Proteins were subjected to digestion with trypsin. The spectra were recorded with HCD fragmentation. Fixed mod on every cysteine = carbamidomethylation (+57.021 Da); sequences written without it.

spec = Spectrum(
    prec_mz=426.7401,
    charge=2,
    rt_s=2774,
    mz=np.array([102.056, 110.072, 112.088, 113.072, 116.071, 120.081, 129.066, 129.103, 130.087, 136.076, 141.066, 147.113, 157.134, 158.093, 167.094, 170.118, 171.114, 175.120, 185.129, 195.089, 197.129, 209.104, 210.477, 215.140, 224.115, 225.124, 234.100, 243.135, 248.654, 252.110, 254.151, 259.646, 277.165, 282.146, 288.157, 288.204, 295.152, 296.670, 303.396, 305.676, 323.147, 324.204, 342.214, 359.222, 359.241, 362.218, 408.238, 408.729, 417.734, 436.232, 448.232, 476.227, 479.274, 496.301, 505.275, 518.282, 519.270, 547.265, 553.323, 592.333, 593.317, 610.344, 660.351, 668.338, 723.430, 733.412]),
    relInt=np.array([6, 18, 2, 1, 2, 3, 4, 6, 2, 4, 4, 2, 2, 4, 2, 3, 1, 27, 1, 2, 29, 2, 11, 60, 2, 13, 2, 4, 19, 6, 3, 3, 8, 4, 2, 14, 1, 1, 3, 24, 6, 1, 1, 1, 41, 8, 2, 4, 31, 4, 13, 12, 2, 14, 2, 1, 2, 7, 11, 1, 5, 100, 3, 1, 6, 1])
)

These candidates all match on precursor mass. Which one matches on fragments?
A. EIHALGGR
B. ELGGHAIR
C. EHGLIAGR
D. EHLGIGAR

ELGGHAIR, listed as B.

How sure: 0.99
Ion assignments: 175.120 -> y1; 288.204 -> y2; 359.241 -> y3; 496.301 -> y4; 248.654 -> y4²⁺; 553.323 -> y5; 277.165 -> y5²⁺; 610.344 -> y6; 305.676 -> y6²⁺; 723.430 -> y7; 362.218 -> y7²⁺; 243.135 -> b2; 158.093 -> y1-NH3; 342.214 -> y3-NH3; 479.274 -> y4-NH3; 593.317 -> y6-NH3; 225.124 -> b2-H2O; 282.146 -> b3-H2O; 476.227 -> b5-H2O; 547.265 -> b6-H2O; 660.351 -> b7-H2O; 102.056 -> a1; 215.140 -> a2; 417.734 -> prec-H2O²⁺; 157.134 -> int AI-CO; 167.094 -> int GH-CO; 171.114 -> int LG; 185.129 -> int AI; 195.089 -> int GH; 209.104 -> int HA; 252.110 -> int GGH; 323.147 -> int GGHA; 110.072 -> H immonium; 112.088 -> R-NH3 immonium